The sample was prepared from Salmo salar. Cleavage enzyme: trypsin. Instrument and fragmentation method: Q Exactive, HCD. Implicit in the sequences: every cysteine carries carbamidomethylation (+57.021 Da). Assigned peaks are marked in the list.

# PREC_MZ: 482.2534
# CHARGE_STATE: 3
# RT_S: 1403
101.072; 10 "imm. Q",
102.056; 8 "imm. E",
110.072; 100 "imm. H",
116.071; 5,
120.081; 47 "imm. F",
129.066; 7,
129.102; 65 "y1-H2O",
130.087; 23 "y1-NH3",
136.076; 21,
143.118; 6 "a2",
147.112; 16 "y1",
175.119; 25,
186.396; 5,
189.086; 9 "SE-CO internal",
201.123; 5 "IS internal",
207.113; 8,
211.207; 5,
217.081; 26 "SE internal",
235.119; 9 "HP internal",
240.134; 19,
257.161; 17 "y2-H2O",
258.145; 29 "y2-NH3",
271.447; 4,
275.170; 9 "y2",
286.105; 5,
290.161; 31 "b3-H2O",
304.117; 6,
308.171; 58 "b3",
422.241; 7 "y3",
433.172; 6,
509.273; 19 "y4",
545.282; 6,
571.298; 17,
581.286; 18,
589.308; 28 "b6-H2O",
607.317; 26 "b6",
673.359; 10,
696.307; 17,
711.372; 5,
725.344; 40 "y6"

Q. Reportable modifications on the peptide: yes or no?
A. No, none to report.

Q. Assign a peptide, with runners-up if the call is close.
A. GIHPTTISESFQK
How sure: almost certain, 99%